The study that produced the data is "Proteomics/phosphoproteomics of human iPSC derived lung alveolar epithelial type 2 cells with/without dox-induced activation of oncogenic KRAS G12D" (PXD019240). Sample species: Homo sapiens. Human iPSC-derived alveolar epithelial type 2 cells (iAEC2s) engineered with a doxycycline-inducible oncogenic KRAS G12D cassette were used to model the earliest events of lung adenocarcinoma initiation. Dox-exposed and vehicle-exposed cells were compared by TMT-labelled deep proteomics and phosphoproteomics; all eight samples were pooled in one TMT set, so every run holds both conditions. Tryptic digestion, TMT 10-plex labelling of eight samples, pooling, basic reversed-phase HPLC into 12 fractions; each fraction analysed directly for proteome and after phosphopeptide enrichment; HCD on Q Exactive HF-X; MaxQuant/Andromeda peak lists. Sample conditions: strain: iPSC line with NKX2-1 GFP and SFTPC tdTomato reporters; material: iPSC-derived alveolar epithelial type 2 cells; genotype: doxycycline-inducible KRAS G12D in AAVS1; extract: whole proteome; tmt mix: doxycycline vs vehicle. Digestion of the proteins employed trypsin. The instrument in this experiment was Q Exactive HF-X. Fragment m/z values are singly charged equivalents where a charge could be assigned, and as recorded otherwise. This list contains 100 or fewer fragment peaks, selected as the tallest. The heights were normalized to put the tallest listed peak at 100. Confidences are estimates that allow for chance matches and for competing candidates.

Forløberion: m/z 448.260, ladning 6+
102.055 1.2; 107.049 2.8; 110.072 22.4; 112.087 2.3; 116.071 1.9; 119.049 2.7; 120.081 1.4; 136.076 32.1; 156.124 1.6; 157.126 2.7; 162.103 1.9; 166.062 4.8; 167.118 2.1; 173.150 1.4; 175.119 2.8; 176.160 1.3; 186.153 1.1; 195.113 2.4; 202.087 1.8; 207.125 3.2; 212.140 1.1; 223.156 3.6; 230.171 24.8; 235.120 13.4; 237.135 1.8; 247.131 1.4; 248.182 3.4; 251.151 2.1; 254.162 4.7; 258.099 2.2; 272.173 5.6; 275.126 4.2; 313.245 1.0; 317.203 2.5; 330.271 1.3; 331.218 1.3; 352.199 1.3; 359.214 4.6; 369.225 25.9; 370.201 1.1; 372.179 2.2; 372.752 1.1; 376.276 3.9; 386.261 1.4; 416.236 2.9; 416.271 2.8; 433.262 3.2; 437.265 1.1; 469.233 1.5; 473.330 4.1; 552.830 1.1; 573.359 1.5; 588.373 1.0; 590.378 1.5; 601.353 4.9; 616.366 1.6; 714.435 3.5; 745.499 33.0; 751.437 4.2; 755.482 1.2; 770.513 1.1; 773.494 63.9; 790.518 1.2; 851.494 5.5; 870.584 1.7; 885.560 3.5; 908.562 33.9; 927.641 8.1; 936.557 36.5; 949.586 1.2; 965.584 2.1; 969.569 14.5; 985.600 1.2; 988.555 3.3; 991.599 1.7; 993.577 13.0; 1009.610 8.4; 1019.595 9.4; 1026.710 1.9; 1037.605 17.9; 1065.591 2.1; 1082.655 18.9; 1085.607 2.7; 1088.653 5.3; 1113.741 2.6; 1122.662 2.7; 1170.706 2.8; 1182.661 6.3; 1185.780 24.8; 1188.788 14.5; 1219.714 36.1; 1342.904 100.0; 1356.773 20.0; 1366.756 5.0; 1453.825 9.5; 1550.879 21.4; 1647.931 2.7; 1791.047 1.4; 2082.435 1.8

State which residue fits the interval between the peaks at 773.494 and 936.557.
With a residue mass of 163.063, tyrosine (Y) matches the gap of 163.063.

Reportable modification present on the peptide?
Affirmative: a TMT 6/10/11-plex tag on the N-terminus, a TMT 6/10/11-plex tag on K3 and a TMT 6/10/11-plex tag on K13.

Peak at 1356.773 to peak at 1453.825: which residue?
It works out to 97.052, which fits proline (P) (residue mass 97.053).

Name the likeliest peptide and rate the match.
[TMT6plex]-EGK[TMT6plex]YTPPPHHIGK[TMT6plex]GEPRP
P(correct): 99%

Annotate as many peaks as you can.
773.494: b3
936.557: b4
1219.714: y9
908.562: a4
745.499: a3
136.076: Imm-Y
369.225: y3
230.171: intact tag
110.072: Imm-H
1550.879: y12
1356.773: y10
1082.655: y8
1037.605: b5
969.569: y7
235.120: int(PH)
1453.825: y11
1019.595: b5-H2O
1009.610: a5
272.173: y2
601.353: y9-H2O++
254.162: y2-H2O
359.214: b1
275.126: int(HH)
223.156: int(HI-CO)
207.125: int(PH-CO)
416.236: b2
1647.931: y13
195.113: int(PP)
112.087: Imm-R-NH3
372.179: int(PHH)
251.151: int(HI)
167.118: int(PP-CO)
116.071: y1
616.366: b7++
469.233: int(PPHH)
247.131: int(HH-CO)
352.199: y3-NH3
331.218: a1
102.055: Imm-E
755.482: b3-H2O

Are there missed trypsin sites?
2 in total, after K3 and K13.